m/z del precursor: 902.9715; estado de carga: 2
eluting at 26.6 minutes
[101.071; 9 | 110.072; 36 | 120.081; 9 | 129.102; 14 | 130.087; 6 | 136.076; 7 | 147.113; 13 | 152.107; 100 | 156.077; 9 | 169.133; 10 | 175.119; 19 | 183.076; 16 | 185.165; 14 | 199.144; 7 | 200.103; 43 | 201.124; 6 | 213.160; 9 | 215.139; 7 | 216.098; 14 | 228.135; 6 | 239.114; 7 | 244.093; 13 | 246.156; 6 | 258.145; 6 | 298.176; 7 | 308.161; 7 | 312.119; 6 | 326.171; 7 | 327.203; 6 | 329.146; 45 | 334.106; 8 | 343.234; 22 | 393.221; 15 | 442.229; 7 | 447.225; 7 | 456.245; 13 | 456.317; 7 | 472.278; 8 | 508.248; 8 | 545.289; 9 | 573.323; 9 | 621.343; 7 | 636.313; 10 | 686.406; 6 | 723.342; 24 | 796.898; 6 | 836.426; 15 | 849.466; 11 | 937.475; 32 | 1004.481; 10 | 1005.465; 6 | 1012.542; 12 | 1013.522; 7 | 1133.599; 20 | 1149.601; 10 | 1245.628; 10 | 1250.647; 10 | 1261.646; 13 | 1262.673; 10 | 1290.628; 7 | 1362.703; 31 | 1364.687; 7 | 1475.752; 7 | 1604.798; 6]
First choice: VLNEVTHYYLTK[Crotonyl]EK - highly likely
Molecular formula: C84H129N19O25 | Calculated monoisotopic mass: 1803.9407 Da | Precursor mass error: -6.8 ppm | Matched intensity: 23% | Cleavages seen: 11 of 13 | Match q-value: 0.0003 | Protein match: Multidrug efflux pump subunit AcrB (acrB, P31224) | Neutral mass: 1803.928 Da | Order taken from the database: V1-L2, K12-E13
Peak annotations:
[101.071; 9 "?" | 110.072; 36 "imm H" | 120.081; 9 "?" | 129.102; 14 "y1-H2O" | 130.087; 6 "y1-NH3" | 136.076; 7 "imm Y" | 147.113; 13 "y1" | 152.107; 100 "?" | 156.077; 9 "?" | 169.133; 10 "?" | 175.119; 19 "?" | 183.076; 16 "?" | 185.165; 14 "a2" | 199.144; 7 "?" | 200.103; 43 "?" | 201.124; 6 "?" | 213.160; 9 "b2" | 215.139; 7 "?" | 216.098; 14 "?" | 228.135; 6 "?" | 239.114; 7 "?" | 244.093; 13 "?" | 246.156; 6 "?" | 258.145; 6 "y2-H2O" | 298.176; 7 "?" | 308.161; 7 "?" | 312.119; 6 "?" | 326.171; 7 "?" | 327.203; 6 "b3" | 329.146; 45 "?" | 334.106; 8 "?" | 343.234; 22 "?" | 393.221; 15 "?" | 442.229; 7 "?" | 447.225; 7 "?" | 456.245; 13 "b4" | 456.317; 7 "?" | 472.278; 8 "y3" | 508.248; 8 "?" | 545.289; 9 "?" | 573.323; 9 "y4" | 621.343; 7 "?" | 636.313; 10 "?" | 686.406; 6 "y5" | 723.342; 24 "?" | 796.898; 6 "y12(2+)" | 836.426; 15 "?" | 849.466; 11 "y6" | 937.475; 32 "?" | 1004.481; 10 "?" | 1005.465; 6 "?" | 1012.542; 12 "y7" | 1013.522; 7 "?" | 1133.599; 20 "?" | 1149.601; 10 "y8" | 1245.628; 10 "?" | 1250.647; 10 "y9" | 1261.646; 13 "?" | 1262.673; 10 "?" | 1290.628; 7 "?" | 1362.703; 31 "?" | 1364.687; 7 "?" | 1475.752; 7 "?" | 1604.798; 6 "?"]

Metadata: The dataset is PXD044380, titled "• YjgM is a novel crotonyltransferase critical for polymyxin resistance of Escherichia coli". Sample origin: Escherichia coli. Whole-cell protein digested with trypsin; crotonyl-lysine peptides enriched with anti-crotonyl resin; nanoLC on a 15 cm C18 column with a 40 min gradient; NSI Q Exactive Plus MS/MS. Experimental condition: material: whole-cell protein; genotype: wild type; extract: crotonyl-lysine peptide enrichment. Protease: trypsin. The data were collected using HCD fragmentation.